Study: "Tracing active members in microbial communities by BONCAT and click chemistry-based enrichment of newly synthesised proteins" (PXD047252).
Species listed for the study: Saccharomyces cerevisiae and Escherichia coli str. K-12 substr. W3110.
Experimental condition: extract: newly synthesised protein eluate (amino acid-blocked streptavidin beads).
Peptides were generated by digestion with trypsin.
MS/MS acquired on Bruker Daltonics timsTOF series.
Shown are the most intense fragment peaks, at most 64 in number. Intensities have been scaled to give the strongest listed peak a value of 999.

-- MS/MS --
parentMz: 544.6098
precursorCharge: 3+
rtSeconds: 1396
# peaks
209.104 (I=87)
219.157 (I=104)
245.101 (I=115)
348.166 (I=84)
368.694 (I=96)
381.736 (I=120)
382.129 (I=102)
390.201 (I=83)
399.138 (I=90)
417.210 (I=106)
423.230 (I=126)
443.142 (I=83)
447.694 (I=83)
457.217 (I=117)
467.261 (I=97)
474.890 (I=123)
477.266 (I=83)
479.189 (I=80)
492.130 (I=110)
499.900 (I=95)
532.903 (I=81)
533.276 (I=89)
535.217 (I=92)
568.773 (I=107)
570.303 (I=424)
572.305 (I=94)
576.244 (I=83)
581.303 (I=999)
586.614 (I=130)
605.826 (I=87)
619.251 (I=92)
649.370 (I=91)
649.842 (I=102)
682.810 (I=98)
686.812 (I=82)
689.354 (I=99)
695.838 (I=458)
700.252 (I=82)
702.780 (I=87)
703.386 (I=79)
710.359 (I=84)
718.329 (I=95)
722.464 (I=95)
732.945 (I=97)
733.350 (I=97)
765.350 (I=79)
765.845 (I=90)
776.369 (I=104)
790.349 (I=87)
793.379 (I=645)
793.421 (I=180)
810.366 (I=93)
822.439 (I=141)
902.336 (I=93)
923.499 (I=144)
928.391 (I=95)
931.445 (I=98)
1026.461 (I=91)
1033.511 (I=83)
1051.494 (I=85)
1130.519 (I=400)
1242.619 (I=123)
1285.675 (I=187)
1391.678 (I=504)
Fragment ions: {"y5": 581.303, "y7": 793.379, "y12 2+": 695.838, "y10": 1130.519, "y8-NH3 2+": 457.217, "y7-NH3": 776.369, "int FIE": 390.201, "int PDPEH": 576.244, "b10-H2O": 1033.511, "int DPEH": 479.189}
Sequence: AGLFIEAHPDPEHAK
Confidence in the match: moderate
Also possible: none found
Observed mass: 1630.808 Da